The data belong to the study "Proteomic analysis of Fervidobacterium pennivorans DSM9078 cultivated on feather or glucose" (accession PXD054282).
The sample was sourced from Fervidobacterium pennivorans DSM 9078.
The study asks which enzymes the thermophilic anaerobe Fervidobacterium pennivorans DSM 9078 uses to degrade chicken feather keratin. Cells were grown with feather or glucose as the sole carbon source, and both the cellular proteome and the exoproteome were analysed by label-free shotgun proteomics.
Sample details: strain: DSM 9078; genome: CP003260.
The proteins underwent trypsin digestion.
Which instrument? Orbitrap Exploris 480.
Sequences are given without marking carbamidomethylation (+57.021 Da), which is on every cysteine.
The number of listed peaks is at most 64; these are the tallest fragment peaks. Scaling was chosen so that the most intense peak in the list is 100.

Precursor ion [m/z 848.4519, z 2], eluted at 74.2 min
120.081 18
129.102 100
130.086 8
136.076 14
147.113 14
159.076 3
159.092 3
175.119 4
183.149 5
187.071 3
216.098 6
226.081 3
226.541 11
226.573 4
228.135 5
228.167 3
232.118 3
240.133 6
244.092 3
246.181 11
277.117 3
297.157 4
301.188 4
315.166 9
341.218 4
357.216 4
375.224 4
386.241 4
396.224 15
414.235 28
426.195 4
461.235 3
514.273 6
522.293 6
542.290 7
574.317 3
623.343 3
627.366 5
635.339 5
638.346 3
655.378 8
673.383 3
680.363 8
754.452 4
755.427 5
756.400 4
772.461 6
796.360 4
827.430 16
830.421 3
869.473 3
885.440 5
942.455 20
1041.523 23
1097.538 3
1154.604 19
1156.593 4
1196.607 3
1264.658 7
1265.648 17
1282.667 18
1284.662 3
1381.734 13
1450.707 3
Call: GEKVQLVDFGTFEVK
ID confidence: confident
Modifications: none
Calculated monoisotopic mass: 1694.8879 Da
Share of listed intensity explained: 75%
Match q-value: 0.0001
Source protein: Bacterial nucleoid DNA-binding protein (Ferpe_0009, H9U9H9)
Ions assigned:
120.081 18 Imm-F
129.102 100 y1-H2O
130.086 8 y1-NH3
136.076 14 none
147.113 14 y1
159.076 3 a2
159.092 3 none
175.119 4 none
183.149 5 none
187.071 3 b2
216.098 6 none
226.081 3 none
226.541 11 none
226.573 4 none
228.135 5 internal VQ
228.167 3 none
232.118 3 none
240.133 6 none
244.092 3 none
246.181 11 y2
277.117 3 internal FE
297.157 4 b3-H2O
301.188 4 none
315.166 9 b3
341.218 4 internal VQL
357.216 4 y3-H2O
375.224 4 y3
386.241 4 a4
396.224 15 b4-H2O
414.235 28 b4
426.195 4 none
461.235 3 none
514.273 6 none
522.293 6 y4
542.290 7 b5
574.317 3 none
623.343 3 y5
627.366 5 none
635.339 5 none
638.346 3 b6-NH3
655.378 8 b6
673.383 3 none
680.363 8 y6
754.452 4 b7
755.427 5 none
756.400 4 none
772.461 6 none
796.360 4 none
827.430 16 y7
830.421 3 none
869.473 3 b8
885.440 5 none
942.455 20 y8
1041.523 23 y9
1097.538 3 none
1154.604 19 y10
1156.593 4 b11-H2O
1196.607 3 none
1264.658 7 y11-H2O
1265.648 17 y11-NH3
1282.667 18 y11
1284.662 3 none
1381.734 13 y12
1450.707 3 none